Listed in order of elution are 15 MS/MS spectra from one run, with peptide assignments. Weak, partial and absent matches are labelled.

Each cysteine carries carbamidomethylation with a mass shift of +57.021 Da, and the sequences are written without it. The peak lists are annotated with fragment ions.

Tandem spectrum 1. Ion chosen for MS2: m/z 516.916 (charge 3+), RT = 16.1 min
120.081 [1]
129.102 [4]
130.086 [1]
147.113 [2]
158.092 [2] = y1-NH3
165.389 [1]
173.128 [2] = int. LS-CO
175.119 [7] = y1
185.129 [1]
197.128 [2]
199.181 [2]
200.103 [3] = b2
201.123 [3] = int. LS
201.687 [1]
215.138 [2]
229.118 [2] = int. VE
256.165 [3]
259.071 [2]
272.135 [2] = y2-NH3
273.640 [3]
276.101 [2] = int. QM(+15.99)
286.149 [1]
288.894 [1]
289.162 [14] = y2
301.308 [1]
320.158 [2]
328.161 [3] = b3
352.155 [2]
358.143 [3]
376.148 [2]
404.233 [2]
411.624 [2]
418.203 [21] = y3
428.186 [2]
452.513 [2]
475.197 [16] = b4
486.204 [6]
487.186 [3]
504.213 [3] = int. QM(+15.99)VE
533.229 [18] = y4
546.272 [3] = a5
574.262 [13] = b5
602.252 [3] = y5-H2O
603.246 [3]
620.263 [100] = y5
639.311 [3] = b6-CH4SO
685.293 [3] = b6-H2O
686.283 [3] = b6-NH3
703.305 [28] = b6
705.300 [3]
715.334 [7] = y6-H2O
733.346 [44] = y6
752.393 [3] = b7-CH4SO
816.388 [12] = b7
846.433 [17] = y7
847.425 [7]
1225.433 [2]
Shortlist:
  AQQM(+15.99)VEILSDENR (99%)

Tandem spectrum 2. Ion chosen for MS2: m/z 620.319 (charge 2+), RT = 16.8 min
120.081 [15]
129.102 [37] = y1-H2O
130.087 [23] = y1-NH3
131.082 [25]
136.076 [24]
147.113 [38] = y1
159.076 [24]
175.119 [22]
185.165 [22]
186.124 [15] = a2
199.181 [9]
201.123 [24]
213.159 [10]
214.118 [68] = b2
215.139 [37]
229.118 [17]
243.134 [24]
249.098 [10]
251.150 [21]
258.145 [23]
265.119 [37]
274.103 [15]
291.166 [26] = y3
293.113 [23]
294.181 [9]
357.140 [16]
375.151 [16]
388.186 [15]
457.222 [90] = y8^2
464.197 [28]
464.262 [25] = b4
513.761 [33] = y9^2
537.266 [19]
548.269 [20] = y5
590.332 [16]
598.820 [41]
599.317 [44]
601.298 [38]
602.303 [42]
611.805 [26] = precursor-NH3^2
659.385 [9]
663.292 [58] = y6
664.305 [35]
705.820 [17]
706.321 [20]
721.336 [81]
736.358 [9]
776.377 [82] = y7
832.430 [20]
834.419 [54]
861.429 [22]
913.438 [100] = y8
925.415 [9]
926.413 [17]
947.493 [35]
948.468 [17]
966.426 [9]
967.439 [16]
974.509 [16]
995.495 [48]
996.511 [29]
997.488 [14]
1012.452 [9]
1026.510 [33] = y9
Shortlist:
  (+43.01)-AVIHIDEQSGK (99%)

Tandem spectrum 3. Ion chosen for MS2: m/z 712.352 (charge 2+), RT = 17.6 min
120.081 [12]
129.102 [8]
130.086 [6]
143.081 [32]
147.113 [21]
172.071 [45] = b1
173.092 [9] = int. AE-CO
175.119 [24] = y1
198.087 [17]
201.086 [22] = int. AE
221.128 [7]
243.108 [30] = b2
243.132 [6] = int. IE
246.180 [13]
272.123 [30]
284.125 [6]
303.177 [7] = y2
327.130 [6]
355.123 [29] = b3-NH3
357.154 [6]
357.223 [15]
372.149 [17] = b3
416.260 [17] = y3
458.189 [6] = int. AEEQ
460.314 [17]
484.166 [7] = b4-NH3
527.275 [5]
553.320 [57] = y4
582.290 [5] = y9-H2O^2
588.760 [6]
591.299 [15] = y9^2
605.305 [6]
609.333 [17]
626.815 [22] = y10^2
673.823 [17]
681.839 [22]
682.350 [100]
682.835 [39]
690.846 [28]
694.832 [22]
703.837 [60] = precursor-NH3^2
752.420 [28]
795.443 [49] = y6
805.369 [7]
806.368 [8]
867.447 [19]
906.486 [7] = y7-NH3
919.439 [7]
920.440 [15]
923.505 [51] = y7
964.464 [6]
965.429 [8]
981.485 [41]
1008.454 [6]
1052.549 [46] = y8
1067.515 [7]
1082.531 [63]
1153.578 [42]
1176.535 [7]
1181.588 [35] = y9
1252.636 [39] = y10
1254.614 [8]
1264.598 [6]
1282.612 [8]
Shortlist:
  (+43.01)-QAEEQIEHLQR (99%)

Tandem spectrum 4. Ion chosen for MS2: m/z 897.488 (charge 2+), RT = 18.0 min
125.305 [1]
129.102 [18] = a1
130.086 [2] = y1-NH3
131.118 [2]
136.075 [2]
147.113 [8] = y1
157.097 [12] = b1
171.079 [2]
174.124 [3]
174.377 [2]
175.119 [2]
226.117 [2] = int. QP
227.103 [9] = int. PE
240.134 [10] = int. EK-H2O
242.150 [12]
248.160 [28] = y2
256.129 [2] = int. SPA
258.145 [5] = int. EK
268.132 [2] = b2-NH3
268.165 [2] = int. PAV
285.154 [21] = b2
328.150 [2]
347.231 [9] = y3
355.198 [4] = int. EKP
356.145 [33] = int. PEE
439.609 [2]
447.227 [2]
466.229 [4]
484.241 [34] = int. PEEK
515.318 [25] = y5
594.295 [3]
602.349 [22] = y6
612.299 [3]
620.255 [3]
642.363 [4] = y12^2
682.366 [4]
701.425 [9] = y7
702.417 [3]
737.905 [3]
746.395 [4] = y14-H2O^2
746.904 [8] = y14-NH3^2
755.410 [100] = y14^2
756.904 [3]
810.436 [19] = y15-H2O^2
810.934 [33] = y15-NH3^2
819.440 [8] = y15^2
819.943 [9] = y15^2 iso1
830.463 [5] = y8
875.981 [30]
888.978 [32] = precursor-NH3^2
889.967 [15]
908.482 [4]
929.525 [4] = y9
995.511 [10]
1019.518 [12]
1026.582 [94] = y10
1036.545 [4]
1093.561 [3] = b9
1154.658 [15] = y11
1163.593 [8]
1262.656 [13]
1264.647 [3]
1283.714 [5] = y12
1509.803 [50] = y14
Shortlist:
  (+43.01)-IQPEEKPVEVSPAVTK (99%)

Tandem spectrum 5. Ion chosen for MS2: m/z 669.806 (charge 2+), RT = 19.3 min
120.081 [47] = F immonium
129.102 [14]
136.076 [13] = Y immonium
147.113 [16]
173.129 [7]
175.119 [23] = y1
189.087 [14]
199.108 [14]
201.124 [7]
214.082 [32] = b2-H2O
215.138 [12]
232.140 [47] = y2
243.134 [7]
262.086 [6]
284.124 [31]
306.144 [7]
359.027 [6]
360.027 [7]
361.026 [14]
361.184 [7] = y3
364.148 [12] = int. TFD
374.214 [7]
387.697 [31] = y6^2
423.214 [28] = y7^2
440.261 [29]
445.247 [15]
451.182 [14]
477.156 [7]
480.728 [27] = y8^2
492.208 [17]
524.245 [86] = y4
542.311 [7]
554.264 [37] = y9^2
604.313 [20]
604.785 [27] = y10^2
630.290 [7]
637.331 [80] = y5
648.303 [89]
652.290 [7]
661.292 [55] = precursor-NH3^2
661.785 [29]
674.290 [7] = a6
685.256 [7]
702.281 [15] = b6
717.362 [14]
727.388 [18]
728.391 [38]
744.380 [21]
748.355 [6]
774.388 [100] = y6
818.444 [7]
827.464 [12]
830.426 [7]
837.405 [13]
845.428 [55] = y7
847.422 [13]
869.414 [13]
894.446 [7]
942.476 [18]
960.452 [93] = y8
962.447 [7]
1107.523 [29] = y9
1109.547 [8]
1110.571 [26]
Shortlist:
  (+43.01)-STFDAHIYEGR (99%)

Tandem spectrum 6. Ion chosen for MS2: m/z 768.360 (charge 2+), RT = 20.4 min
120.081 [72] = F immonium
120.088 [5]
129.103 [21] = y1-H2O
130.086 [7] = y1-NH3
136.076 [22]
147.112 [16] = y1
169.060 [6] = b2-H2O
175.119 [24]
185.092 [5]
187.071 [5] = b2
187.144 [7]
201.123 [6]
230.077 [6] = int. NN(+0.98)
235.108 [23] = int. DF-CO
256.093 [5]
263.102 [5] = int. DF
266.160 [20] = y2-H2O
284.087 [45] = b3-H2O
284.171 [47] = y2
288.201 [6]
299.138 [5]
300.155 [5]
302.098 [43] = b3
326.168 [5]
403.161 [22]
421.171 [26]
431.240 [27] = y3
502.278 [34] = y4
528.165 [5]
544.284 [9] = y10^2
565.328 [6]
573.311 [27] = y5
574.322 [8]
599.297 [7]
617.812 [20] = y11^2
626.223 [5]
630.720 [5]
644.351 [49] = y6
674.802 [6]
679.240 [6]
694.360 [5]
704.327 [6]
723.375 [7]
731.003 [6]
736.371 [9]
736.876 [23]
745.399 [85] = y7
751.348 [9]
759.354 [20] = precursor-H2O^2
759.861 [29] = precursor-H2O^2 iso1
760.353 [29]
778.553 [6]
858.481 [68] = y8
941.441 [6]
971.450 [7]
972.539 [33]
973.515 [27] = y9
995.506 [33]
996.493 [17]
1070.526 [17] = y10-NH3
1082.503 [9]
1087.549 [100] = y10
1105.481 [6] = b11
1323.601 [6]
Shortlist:
  EGDFNN(+0.98)LTAAAFHK (85%)
  EGDFN(+0.98)NLTAAAFHK (10%)

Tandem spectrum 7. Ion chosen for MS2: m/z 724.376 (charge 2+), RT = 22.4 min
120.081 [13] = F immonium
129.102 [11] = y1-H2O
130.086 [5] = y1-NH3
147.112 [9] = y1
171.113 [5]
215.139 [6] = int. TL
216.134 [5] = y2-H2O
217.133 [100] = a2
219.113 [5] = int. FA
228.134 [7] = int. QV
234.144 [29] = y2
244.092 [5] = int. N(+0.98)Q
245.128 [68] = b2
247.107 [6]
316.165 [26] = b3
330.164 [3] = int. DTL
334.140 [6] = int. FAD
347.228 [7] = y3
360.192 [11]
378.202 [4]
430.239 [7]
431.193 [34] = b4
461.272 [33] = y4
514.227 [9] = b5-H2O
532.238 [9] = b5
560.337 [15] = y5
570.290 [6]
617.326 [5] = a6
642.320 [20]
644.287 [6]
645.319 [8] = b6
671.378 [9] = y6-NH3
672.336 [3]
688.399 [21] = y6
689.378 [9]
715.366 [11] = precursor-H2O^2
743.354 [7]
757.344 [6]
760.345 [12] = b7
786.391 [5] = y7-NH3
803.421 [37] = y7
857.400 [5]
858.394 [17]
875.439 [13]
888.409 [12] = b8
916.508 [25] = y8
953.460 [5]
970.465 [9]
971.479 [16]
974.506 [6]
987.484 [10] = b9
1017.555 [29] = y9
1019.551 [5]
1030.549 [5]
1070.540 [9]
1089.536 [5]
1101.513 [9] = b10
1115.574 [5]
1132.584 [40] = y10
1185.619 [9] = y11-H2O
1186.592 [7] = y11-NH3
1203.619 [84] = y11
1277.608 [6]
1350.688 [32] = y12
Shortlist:
  PFADTLN(+0.98)QVNISK (95%)

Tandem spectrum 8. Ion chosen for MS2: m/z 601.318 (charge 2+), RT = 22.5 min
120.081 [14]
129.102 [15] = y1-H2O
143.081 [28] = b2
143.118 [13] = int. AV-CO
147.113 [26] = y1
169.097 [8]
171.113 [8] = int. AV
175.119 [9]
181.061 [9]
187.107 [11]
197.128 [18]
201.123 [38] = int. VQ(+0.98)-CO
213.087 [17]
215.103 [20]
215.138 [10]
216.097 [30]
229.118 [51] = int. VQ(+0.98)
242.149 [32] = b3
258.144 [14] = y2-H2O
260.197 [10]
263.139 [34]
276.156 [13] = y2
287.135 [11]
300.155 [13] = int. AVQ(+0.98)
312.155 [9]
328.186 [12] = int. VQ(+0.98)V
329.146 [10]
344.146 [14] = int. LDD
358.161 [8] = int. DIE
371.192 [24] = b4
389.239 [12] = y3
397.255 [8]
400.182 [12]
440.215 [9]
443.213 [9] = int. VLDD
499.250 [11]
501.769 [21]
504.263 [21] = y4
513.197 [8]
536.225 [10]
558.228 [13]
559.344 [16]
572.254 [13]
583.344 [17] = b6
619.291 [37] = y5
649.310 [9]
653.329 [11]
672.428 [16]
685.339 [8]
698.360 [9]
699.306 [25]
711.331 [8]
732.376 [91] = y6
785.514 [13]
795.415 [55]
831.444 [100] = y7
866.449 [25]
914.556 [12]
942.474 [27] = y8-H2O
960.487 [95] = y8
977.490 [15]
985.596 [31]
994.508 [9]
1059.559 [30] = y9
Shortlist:
  AAVQ(+0.98)VLDDIEK (99%)

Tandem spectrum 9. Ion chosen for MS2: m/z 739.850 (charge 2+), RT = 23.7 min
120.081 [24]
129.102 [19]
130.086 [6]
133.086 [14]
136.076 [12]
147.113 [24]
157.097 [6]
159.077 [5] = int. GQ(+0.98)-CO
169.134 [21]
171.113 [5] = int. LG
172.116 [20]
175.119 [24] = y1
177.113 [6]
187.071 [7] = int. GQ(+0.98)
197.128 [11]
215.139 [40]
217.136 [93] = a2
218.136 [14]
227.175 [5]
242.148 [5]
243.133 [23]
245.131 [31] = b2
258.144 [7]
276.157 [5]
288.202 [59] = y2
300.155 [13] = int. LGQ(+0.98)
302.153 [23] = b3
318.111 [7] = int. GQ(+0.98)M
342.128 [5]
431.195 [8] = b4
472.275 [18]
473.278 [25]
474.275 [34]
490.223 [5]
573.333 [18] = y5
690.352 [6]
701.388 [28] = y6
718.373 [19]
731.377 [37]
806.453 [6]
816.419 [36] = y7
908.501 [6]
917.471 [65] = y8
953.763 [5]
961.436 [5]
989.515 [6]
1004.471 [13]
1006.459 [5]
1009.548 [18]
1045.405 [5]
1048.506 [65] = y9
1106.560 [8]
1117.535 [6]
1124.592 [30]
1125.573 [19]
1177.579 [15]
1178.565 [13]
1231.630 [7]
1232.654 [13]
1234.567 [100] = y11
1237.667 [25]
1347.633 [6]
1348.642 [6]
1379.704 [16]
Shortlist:
  MLGQ(+0.98)MTDQVADLR (99%)

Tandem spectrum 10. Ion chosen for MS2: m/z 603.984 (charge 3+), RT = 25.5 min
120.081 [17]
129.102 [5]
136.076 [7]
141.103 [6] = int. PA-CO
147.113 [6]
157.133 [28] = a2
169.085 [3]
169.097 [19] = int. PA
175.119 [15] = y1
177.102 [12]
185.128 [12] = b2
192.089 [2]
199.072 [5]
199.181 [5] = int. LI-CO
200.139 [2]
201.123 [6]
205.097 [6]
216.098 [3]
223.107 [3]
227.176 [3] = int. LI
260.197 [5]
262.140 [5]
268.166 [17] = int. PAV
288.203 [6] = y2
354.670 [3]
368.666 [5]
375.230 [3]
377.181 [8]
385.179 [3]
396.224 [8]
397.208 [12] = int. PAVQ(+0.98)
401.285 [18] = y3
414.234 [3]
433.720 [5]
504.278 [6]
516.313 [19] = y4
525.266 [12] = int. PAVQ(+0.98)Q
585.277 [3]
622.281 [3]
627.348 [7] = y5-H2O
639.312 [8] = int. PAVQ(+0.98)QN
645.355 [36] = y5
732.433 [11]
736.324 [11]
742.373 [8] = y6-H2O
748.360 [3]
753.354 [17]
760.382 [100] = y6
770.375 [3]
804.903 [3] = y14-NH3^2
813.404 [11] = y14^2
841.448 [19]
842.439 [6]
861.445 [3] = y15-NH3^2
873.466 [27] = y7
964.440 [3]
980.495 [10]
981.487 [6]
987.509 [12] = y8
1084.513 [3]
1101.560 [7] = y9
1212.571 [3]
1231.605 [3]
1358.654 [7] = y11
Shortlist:
  ALPAVQ(+0.98)QNNLDEDLIR (70%)
  ALPAVQQ(+0.98)NNLDEDLIR (30%)

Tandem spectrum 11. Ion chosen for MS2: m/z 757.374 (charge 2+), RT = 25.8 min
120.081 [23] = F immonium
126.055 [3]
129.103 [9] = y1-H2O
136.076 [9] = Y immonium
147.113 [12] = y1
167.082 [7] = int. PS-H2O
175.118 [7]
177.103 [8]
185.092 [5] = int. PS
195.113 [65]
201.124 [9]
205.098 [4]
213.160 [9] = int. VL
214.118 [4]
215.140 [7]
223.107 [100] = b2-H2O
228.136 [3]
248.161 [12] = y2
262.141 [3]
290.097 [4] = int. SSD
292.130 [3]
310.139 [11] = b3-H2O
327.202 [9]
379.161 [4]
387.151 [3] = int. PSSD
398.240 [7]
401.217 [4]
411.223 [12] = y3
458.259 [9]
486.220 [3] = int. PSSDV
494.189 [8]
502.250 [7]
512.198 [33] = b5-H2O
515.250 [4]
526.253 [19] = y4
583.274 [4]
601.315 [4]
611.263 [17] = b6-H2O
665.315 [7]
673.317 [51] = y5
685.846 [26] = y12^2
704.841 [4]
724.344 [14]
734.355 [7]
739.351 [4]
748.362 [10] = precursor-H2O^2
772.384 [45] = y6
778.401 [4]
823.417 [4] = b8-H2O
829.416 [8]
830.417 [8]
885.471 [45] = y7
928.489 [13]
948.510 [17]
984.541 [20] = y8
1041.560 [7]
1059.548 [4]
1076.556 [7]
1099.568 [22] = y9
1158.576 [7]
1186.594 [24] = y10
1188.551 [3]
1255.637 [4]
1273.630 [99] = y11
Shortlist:
  (+42.01)-TPSSDVLVFDYTK (99%)

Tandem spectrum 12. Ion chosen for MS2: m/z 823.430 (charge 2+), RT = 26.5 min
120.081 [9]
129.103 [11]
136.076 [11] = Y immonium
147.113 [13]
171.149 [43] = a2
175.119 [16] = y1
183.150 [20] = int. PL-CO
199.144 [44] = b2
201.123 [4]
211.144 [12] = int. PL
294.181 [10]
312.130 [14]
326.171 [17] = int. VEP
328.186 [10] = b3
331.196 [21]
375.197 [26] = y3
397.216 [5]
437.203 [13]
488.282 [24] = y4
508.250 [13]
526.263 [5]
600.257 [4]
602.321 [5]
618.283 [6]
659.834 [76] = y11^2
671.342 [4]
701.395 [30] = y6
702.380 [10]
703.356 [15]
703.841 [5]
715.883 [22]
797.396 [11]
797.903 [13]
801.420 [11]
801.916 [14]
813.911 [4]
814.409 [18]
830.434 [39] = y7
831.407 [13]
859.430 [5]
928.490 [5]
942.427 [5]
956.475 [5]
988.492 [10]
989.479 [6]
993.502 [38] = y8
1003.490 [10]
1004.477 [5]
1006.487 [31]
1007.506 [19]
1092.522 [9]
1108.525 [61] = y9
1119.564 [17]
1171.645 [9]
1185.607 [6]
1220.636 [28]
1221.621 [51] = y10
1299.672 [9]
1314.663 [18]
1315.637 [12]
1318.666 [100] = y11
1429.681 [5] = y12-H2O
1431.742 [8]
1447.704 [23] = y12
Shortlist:
  VVEPLDYENVIAQ(+0.98)R (99%)

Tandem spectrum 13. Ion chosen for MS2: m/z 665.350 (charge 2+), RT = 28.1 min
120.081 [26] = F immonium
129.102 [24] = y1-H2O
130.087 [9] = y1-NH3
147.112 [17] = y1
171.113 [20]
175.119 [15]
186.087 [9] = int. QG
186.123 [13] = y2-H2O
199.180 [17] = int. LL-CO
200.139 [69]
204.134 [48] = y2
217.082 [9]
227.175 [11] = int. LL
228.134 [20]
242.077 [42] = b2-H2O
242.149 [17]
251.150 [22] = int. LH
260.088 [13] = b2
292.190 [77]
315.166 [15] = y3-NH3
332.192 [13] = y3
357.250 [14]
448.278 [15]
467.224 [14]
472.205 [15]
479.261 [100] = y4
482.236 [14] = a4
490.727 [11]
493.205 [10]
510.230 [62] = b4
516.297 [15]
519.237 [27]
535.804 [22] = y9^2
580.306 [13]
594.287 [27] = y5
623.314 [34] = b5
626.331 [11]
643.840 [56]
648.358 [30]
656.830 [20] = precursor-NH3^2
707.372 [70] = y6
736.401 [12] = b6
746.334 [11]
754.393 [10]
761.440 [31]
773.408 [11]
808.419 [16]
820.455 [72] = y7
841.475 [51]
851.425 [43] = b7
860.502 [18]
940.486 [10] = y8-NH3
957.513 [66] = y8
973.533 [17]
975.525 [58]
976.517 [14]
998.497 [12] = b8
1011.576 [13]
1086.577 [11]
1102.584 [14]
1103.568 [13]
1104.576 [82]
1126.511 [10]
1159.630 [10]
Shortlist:
  (+43.01)-SELHLLDFQGK (90%)

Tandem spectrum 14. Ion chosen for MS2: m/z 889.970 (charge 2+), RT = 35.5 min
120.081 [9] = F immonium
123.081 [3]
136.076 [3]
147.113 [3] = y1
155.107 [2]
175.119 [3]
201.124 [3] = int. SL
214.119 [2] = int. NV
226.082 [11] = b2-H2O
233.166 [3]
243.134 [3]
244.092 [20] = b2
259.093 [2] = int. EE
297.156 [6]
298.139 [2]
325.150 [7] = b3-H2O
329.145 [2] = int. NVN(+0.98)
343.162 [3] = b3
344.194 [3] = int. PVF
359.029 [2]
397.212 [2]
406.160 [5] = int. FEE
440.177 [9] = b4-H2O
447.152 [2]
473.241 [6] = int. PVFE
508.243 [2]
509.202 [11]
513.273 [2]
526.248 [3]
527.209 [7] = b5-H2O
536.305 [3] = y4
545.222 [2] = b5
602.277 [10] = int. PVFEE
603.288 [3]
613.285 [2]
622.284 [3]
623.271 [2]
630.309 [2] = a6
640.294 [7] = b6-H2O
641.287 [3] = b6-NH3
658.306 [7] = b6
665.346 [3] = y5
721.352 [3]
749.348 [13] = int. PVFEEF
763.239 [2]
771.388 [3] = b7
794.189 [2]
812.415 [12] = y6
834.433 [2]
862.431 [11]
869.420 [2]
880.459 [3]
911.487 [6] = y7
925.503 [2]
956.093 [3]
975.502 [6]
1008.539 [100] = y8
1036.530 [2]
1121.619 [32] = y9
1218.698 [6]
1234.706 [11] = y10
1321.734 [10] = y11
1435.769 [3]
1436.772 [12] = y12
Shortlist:
  ENVN(+0.98)SLLPVFEEFLK (99%)

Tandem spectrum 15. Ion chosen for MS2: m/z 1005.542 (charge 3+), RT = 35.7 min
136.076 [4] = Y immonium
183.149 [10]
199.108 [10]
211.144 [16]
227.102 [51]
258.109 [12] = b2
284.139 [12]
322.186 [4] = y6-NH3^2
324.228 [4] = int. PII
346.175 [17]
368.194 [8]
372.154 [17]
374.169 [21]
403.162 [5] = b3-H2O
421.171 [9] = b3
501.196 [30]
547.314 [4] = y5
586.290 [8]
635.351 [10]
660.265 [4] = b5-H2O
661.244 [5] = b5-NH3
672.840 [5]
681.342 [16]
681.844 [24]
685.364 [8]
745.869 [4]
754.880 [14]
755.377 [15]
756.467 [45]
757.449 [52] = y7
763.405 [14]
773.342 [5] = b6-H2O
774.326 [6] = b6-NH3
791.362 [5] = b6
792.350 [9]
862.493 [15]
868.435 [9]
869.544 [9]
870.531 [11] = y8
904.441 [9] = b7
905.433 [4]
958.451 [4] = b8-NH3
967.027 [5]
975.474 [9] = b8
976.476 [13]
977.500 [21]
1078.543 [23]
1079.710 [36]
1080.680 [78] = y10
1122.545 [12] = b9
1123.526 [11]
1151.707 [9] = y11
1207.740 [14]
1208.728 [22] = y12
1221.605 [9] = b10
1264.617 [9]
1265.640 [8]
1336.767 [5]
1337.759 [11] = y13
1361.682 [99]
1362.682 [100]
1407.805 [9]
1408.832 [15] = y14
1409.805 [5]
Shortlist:
  EQYEQILAFVQGTVAEGAPIIPISAQ(+0.98)LK (99%)

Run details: organism=Homo sapiens. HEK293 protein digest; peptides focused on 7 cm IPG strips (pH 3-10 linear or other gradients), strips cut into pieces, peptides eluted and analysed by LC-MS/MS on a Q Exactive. The proteins were cleaved with trypsin. The experiment used HCD for fragmentation.